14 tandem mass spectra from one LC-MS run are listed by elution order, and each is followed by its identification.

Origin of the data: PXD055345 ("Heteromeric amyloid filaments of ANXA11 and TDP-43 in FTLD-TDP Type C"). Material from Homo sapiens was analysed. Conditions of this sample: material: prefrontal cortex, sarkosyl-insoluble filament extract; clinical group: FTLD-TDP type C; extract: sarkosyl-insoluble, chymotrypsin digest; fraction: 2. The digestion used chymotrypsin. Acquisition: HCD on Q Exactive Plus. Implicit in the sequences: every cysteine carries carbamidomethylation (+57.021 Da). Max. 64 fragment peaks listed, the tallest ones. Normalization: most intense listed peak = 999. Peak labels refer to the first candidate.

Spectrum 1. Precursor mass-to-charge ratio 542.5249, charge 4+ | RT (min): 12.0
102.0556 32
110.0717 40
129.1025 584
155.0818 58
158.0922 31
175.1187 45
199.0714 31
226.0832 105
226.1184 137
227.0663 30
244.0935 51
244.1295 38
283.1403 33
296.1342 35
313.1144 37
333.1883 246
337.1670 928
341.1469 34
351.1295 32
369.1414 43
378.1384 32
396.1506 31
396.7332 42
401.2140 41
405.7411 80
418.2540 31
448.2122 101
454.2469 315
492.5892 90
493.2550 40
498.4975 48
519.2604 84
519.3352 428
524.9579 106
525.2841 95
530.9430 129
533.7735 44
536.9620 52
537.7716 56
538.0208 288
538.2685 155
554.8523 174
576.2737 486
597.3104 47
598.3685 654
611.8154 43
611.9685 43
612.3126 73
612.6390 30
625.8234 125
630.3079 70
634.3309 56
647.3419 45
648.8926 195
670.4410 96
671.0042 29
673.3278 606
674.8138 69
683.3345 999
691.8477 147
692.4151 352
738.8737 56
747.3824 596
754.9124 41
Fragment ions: 175.1187 is y1, 333.1883 is y3, 448.2122 is y4, 576.2737 is y6, 673.3278 is y7, 337.1670 is y7^2, 401.2140 is y8^2, 630.3079 is y14^2, 296.1342 is b3, 396.7332 is b7^2, 454.2469 is b8^2, 525.2841 is b10^2, 597.3104 is b12^2, 625.8234 is b13^2, 683.3345 is b14^2, 747.3824 is b15^2, 530.9430 is b16^3, 611.9685 is b19^3, 158.0922 is y1-NH3, 738.8737 is b15-NH3^2, 537.7716 is precursor-H2O^4, 538.0208 is precursor-NH3^4, 155.0818 is internal PG, 226.1184 is internal PGA, 244.0935 is internal GAD, 244.1295 is internal DK, 341.1469 is internal PGAD, 110.0717 is immonium H, 538.2685 is precursor-NH3^4+i
Call: ASHIRARDAAGSGDKPGADTGR as its M+1 isotope
Probability: 0.99

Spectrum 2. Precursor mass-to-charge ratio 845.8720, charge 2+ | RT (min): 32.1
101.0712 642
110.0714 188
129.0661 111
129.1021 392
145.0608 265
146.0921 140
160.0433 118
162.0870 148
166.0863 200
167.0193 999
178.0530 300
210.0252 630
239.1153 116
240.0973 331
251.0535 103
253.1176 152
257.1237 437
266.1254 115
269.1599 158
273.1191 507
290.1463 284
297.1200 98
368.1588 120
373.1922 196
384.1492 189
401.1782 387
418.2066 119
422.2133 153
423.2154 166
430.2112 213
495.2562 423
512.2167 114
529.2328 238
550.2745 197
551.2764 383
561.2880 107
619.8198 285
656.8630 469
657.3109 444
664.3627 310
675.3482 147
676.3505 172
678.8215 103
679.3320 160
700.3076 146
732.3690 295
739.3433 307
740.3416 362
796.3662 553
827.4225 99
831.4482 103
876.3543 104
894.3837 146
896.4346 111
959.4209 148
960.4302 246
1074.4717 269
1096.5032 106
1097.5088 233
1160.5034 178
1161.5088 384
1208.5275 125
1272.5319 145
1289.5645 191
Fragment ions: 166.0863 is y1, 253.1176 is y2, 495.2562 is y5, 739.3433 is y7, 796.3662 is y8, 959.4209 is y9, 1160.5034 is y11, 145.0608 is b2, 273.1191 is b3, 401.1782 is b4, 529.2328 is b5, 675.3482 is y7-CH4SO, 732.3690 is y8-CH4SO, 1096.5032 is y11-CH4SO, 700.3076 is y13-NH3^2, 384.1492 is b4-NH3, 876.3543 is b8-NH3, 373.1922 is internal PM(+15.99)K, 430.2112 is internal GPM(+15.99)K, 101.0712 is immonium Q, 676.3505 is y7-CH4SO+i, 740.3416 is y7+i, 960.4302 is y9+i, 1097.5088 is y11-CH4SO+i, 1161.5088 is y11+i
Call: SGQQQSNYGPM(+15.99)KGGSF as its M+2 isotope
Probability: 0.98

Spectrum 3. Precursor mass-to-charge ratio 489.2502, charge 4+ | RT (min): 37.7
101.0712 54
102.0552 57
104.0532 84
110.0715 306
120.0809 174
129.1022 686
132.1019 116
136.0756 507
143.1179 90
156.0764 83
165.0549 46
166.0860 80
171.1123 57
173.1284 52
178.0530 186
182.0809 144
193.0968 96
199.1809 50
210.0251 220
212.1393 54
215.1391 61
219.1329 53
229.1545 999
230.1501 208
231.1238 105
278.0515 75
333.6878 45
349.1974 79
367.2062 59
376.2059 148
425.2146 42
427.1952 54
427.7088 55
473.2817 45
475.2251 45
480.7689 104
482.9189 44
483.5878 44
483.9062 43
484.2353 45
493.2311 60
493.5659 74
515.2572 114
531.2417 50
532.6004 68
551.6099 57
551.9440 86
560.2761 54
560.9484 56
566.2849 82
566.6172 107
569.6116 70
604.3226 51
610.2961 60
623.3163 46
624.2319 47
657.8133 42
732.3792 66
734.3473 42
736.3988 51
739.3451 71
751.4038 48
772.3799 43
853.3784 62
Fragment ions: 132.1019 is y1, 229.1545 is y2, 230.1501 is b2, 367.2062 is b3, 610.2961 is b6, 853.3784 is b8, 427.1952 is b8^2, 531.2417 is b10^2, 212.1393 is b2-H2O, 349.1974 is b3-H2O, 101.0712 is immonium Q, 110.0715 is immonium H, 136.0756 is immonium Y
Call: TKHGADQDAHTKLGYTPL as its M+1 isotope
Probability: 0.90

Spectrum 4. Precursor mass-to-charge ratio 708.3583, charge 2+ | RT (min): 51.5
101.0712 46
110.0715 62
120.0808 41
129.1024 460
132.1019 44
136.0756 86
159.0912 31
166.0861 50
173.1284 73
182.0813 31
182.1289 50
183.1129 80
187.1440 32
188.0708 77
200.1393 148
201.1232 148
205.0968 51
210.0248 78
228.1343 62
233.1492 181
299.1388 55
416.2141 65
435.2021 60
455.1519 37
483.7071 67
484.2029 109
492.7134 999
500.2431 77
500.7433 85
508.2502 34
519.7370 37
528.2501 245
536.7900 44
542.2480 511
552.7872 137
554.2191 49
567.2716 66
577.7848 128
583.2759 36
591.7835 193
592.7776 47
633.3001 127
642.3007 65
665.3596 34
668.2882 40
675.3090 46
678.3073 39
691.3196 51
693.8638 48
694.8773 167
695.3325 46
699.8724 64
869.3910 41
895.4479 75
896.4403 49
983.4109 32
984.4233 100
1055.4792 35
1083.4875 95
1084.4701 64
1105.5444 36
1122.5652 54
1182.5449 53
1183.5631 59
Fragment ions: 132.1019 is y1, 233.1492 is y2, 500.2431 is y9^2, 200.1393 is b2, 416.2141 is b4, 675.3090 is b6, 869.3910 is b8, 435.2021 is b8^2, 984.4233 is b9, 492.7134 is b9^2, 1083.4875 is b10, 542.2480 is b10^2, 1182.5449 is b11, 591.7835 is b11^2, 642.3007 is b12^2, 665.3596 is y6-H2O, 182.1289 is b2-H2O, 183.1129 is b2-NH3, 483.7071 is b9-H2O^2, 484.2029 is b9-NH3^2, 583.2759 is b11-NH3^2, 633.3001 is b12-H2O^2, 173.1284 is internal VT-CO, 201.1232 is internal VT, 110.0715 is immonium H, 500.7433 is y9^2+i
Call: KATDCVGHDVVTL as its M+1 isotope
Probability: 0.90

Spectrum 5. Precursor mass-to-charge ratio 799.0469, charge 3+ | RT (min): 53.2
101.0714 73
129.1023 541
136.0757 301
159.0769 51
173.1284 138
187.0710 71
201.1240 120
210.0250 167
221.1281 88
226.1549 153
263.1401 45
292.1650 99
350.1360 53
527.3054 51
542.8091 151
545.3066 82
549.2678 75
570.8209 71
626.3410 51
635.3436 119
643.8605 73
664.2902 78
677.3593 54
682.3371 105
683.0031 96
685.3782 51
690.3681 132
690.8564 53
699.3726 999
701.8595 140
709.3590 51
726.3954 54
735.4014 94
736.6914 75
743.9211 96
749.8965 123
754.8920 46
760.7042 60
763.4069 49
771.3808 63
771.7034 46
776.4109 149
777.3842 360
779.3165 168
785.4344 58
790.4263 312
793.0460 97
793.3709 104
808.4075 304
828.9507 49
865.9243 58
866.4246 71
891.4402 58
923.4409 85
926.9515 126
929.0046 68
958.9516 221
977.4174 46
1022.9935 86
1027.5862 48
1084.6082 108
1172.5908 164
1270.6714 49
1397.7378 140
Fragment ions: 1027.5862 is y9, 1084.6082 is y10, 542.8091 is y10^2, 1270.6714 is y12, 709.3590 is y13^2, 808.4075 is y15^2, 865.9243 is y16^2, 923.4409 is y17^2, 958.9516 is y18^2, 1022.9935 is y19^2, 682.3371 is y19^3, 736.6914 is y20^3, 187.0710 is b2, 350.1360 is b3, 549.2678 is b5, 664.2902 is b6, 779.3165 is b7, 977.4174 is b9, 677.3593 is y13-CH4SO^2, 776.4109 is y15-CH4SO^2, 891.4402 is y17-CH4SO^2, 926.9515 is y18-CH4SO^2, 159.0769 is a2, 793.0460 is precursor-NH3^3, 101.0714 is immonium Q, 136.0757 is immonium Y, 866.4246 is y16^2+i
Call: DAYKADDPTM(+15.99)GEGPDKARSQLL as its M+1 isotope
Probability: 0.90

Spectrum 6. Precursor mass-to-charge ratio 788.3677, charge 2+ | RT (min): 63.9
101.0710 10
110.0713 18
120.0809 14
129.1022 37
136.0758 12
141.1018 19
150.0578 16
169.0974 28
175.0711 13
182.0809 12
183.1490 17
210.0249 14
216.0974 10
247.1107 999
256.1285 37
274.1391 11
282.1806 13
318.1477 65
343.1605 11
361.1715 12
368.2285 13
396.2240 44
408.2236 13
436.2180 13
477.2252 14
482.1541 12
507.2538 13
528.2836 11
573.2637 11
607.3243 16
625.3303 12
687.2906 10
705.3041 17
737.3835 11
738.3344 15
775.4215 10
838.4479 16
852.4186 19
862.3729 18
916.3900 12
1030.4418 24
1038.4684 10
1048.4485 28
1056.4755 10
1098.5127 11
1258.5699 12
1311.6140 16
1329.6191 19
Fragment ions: 150.0578 is y1, 247.1107 is y2, 318.1477 is y3, 528.2836 is y5, 175.0711 is b2, 274.1391 is b3, 361.1715 is b4, 705.3041 is b7, 1048.4485 is b11, 1329.6191 is b14, 256.1285 is b3-H2O, 343.1605 is b4-H2O, 687.2906 is b7-H2O, 916.3900 is b9-H2O, 1030.4418 is b11-H2O, 1311.6140 is b14-H2O, 141.1018 is internal AP-CO, 169.0974 is internal AP, 216.0974 is internal SQ, 282.1806 is internal PLA, 101.0710 is immonium Q
Call: SSVSSQETQGGPLAPM
Probability: 0.99

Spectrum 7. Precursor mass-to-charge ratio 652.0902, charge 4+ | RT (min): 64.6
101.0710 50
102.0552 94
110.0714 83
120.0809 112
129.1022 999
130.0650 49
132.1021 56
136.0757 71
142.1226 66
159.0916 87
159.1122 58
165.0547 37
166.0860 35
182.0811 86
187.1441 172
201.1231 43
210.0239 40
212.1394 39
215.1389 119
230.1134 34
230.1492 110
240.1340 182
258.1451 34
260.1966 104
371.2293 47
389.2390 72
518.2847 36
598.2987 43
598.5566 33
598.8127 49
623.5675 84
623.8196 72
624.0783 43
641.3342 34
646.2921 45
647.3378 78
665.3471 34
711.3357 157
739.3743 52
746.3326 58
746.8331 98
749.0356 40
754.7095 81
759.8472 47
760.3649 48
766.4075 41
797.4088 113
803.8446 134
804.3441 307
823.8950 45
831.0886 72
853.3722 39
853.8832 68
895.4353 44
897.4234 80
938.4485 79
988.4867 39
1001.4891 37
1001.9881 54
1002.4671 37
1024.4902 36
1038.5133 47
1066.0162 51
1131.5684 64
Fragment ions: 132.1021 is y1, 260.1966 is y2, 389.2390 is y3, 518.2847 is y4, 665.3471 is y5, 766.4075 is y6, 895.4353 is y7, 1024.4902 is y8, 759.8472 is y12^2, 823.8950 is y13^2, 938.4485 is y15^2, 1038.5133 is y17^2, 1131.5684 is y19^2, 754.7095 is y19^3, 797.4088 is y20^3, 831.0886 is y21^3, 623.5675 is y21^4, 215.1389 is b2, 647.3378 is b17^3, 739.3743 is b19^3, 371.2293 is y3-H2O, 187.1441 is a2, 101.0710 is immonium Q, 102.0552 is immonium E, 110.0714 is immonium H, 120.0809 is immonium F, 623.8196 is y21^4+i
Call: ITKSVTVTQKVEEHEETFEEKL as its M+1 isotope
Probability: 0.99

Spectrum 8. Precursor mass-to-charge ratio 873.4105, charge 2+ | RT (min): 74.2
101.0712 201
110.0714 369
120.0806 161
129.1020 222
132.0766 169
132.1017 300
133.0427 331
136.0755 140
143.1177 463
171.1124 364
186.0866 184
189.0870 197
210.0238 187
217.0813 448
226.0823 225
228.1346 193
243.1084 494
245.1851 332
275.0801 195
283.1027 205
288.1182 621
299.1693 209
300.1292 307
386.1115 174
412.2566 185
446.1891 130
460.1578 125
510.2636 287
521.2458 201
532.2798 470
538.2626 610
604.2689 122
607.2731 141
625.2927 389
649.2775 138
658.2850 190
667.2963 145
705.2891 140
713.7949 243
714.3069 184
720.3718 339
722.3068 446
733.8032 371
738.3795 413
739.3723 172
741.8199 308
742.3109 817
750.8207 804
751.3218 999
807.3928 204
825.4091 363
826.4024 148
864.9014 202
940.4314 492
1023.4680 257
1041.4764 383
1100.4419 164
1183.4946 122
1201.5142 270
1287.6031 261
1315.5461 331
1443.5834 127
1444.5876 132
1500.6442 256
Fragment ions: 132.1017 is y1, 245.1851 is y2, 217.0813 is b2, 288.1182 is b3, 538.2626 is b5, 625.2927 is b6, 738.3795 is b7, 825.4091 is b8, 940.4314 is b9, 1041.4764 is b10, 521.2458 is b10^2, 1201.5142 is b11, 1315.5461 is b12, 658.2850 is b12^2, 722.3068 is b13^2, 1500.6442 is b14, 750.8207 is b14^2, 412.2566 is y4-H2O, 720.3718 is b7-H2O, 807.3928 is b8-H2O, 1023.4680 is b10-H2O, 1183.4946 is b11-H2O, 649.2775 is b12-H2O^2, 713.7949 is b13-NH3^2, 741.8199 is b14-H2O^2, 742.3109 is b14-NH3^2, 189.0870 is a2, 510.2636 is a5, 143.1177 is internal GL-CO, 171.1124 is internal GL, 186.0866 is internal QG, 243.1084 is internal NQ, 275.0801 is internal CN, 299.1693 is internal QGL, 300.1292 is internal NQG, 460.1578 is internal CNQG, 101.0712 is immonium Q, 110.0714 is immonium H, 133.0427 is immonium C(cam), 751.3218 is b14^2+i
Call: SEAIHSLSDTCNQGLL as its M+1 isotope
Probability: 0.99

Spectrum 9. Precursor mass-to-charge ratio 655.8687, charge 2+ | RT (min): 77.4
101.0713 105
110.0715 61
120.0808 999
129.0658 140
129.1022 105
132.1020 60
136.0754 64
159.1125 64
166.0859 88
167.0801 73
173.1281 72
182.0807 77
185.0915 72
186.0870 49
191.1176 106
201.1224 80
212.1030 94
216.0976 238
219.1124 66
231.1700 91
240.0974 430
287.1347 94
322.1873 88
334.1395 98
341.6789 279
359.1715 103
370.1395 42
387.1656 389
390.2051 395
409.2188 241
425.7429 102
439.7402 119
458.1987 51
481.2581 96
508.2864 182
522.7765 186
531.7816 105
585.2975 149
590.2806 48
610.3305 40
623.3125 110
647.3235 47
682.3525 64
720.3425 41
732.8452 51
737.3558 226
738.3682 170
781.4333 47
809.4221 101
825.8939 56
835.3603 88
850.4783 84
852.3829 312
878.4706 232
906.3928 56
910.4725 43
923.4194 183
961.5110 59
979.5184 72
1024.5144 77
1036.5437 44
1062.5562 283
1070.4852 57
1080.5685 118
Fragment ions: 132.1020 is y1, 231.1700 is y2, 585.2975 is b5, 682.3525 is b6, 341.6789 is b6^2, 390.2051 is b7^2, 878.4706 is b8, 439.7402 is b8^2, 979.5184 is b9, 1080.5685 is b10, 961.5110 is b9-H2O, 481.2581 is b9-H2O^2, 1062.5562 is b10-H2O, 531.7816 is b10-H2O^2, 850.4783 is a8
Call: RLEEGPPVTTVL
Probability: 0.99

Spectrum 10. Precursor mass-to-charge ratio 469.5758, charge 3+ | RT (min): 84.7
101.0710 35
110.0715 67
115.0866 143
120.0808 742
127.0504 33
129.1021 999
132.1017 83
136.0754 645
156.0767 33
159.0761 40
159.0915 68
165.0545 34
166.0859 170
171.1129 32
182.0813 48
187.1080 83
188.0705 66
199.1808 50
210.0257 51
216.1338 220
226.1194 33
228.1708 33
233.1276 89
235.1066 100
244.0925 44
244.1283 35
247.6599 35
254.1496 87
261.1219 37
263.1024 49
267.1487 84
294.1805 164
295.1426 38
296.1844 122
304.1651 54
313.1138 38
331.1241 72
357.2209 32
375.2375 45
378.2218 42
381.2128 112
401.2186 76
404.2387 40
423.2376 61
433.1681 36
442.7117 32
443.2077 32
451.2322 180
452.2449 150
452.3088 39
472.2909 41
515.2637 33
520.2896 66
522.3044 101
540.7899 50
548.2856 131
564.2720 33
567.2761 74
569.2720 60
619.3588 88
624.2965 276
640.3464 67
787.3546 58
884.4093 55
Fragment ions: 166.0859 is y1, 294.1805 is y2, 381.2128 is y3, 452.2449 is y4, 567.2761 is y5, 624.2965 is y6, 787.3546 is y7, 884.4093 is y8, 442.7117 is y8^2, 228.1708 is b2, 375.2375 is b3, 522.3044 is b4, 619.3588 is b5, 159.0761 is internal AS, 216.1338 is internal SK, 233.1276 is internal PY-CO, 244.0925 is internal GDA, 261.1219 is internal PY, 267.1487 is internal FF-CO, 295.1426 is internal FF, 331.1241 is internal GDAS, 423.2376 is internal KFF, 433.1681 is internal PYGD, 520.2896 is internal KFFP, 120.0808 is immonium F, 136.0754 is immonium Y
Call: VKFFPYGDASKF as its M+1 isotope
Probability: 0.99

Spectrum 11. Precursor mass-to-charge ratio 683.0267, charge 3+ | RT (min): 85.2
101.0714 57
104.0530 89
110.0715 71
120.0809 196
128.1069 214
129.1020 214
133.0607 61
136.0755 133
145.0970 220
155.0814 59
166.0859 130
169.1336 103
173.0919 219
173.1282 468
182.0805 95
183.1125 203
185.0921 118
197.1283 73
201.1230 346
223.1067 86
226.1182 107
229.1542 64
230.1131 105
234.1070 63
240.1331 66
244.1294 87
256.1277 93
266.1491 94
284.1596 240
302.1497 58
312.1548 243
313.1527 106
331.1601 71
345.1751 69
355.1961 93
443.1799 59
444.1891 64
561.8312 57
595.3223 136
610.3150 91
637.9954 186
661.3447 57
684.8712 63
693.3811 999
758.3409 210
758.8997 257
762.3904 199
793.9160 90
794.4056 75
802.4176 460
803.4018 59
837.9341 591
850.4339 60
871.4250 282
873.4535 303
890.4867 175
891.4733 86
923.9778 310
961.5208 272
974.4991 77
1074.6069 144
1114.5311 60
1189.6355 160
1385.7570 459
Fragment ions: 661.3447 is y5, 762.3904 is y6, 890.4867 is y7, 961.5208 is y8, 1074.6069 is y9, 1189.6355 is y10, 595.3223 is y10^2, 1385.7570 is y12, 693.3811 is y12^2, 758.8997 is y13^2, 802.4176 is y14^2, 837.9341 is y15^2, 873.4535 is y16^2, 923.9778 is y17^2, 974.4991 is y18^2, 201.1230 is b2, 183.1125 is b2-H2O, 284.1596 is b3-H2O, 355.1961 is b4-H2O, 173.1282 is a2, 145.0970 is internal TA-CO, 155.0814 is internal TA-H2O, 169.1336 is internal PV-CO, 173.0919 is internal TA, 197.1283 is internal PV, 226.1182 is internal TAA-H2O, 230.1131 is internal AAS, 244.1294 is internal TAA, 312.1548 is internal PVD, 331.1601 is internal TAAS, 345.1751 is internal TTAA, 101.0714 is immonium Q, 104.0530 is immonium M
Call: VTTAASMPVDIAKTRIQNM
Probability: 0.99

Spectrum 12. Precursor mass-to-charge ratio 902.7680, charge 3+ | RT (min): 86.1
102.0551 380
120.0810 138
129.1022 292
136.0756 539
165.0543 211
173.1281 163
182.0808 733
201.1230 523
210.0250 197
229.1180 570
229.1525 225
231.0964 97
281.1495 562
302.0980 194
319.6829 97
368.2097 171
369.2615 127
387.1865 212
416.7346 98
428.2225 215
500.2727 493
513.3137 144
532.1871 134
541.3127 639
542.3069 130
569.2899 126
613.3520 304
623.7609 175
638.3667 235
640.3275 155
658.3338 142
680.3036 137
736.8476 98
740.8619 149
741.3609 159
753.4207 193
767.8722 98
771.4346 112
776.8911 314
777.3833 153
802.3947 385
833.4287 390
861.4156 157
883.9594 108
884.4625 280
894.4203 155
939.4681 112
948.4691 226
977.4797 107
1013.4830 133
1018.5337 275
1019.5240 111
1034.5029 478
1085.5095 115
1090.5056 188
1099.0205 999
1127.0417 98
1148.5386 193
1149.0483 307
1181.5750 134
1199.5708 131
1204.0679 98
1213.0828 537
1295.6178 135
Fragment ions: 182.0808 is y1, 281.1495 is y2, 428.2225 is b4, 541.3127 is b5, 638.3667 is b6, 319.6829 is b6^2, 368.2097 is b7^2, 416.7346 is b8^2, 1018.5337 is b10, 1181.5750 is b11, 1295.6178 is b12, 776.8911 is b14^2, 833.4287 is b15^2, 883.9594 is b16^2, 948.4691 is b17^2, 1034.5029 is b19^2, 1099.0205 is b20^2, 1148.5386 is b21^2, 1213.0828 is b22^2, 767.8722 is b14-H2O^2, 939.4681 is b17-H2O^2, 1090.5056 is b20-NH3^2, 1204.0679 is b22-H2O^2, 513.3137 is a5, 201.1230 is internal EV-CO, 229.1180 is internal EV, 231.0964 is internal TE, 302.0980 is internal EGD, 369.2615 is internal VRL, 102.0551 is immonium E, 136.0756 is immonium Y, 884.4625 is b16^2+i, 1149.0483 is b21^2+i
Call: GDVRLPPPADYNKEITEGDEVEVY as its M+1 isotope
Probability: 0.99

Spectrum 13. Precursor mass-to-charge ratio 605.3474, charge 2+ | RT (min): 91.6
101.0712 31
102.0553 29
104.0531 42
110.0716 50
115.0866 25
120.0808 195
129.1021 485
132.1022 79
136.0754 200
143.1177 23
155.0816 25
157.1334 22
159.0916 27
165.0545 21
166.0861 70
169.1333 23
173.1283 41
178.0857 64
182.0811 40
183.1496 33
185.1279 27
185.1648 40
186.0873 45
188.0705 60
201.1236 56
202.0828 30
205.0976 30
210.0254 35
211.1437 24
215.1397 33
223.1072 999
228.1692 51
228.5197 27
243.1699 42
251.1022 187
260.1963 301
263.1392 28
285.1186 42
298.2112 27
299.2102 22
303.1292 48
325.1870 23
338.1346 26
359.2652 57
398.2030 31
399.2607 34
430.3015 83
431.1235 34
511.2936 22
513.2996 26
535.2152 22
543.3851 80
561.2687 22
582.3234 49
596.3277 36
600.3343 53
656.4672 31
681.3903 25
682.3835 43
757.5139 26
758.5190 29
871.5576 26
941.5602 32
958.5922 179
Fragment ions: 132.1022 is y1, 260.1963 is y2, 359.2652 is y3, 430.3015 is y4, 543.3851 is y5, 656.4672 is y6, 757.5139 is y7, 871.5576 is y8, 958.5922 is y9, 251.1022 is b2, 338.1346 is b3, 243.1699 is y2-NH3, 941.5602 is y9-NH3, 535.2152 is b5-H2O, 223.1072 is a2, 596.3277 is precursor-NH3^2, 157.1334 is internal LA-CO, 185.1279 is internal LA, 202.0828 is internal SN, 215.1397 is internal TI, 228.1692 is internal VK, 285.1186 is internal SNT-H2O, 298.2112 is internal ILA, 303.1292 is internal SNT, 399.2607 is internal TILA, 136.0754 is immonium Y, 758.5190 is y7+i
Call: SYSNTILAVKL as its M+1 isotope
Probability: 0.99

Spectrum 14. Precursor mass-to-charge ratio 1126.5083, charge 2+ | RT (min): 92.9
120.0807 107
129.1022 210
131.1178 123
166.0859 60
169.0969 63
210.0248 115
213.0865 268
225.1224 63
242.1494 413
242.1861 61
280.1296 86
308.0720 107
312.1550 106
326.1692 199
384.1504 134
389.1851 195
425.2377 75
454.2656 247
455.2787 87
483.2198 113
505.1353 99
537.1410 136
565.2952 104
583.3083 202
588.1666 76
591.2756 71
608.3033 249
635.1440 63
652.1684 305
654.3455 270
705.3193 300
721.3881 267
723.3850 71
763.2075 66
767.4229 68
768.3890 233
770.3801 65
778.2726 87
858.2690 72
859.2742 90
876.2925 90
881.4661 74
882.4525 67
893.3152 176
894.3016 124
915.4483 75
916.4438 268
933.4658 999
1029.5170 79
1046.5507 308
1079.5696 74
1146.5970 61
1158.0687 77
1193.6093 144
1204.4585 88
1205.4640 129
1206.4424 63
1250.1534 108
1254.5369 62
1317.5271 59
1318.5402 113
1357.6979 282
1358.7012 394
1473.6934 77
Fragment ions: 166.0859 is y1, 280.1296 is y2, 608.3033 is y5, 721.3881 is y6, 933.4658 is y8, 1046.5507 is y9, 1357.6979 is y12, 242.1494 is b2, 389.1851 is b3, 893.3152 is b7, 1204.4585 is b10, 591.2756 is y5-NH3, 915.4483 is y8-H2O, 916.4438 is y8-NH3, 1029.5170 is y9-NH3, 225.1224 is b2-NH3, 876.2925 is b7-NH3, 213.0865 is internal DP, 242.1861 is internal LK, 308.0720 is internal M(+15.99)C, 312.1550 is internal PDV, 326.1692 is internal LPD, 425.2377 is internal PDVL, 454.2656 is internal PDLK, 505.1353 is internal CNDD, 537.1410 is internal M(+15.99)CND, 583.3083 is internal PDLKE, 654.3455 is internal PDLKEA, 120.0807 is immonium F, 1205.4640 is b10+i, 1358.7012 is y12+i
Call: LQM(+15.99)CNDDPDVLPDLKEANF as its M+2 isotope
Probability: 0.99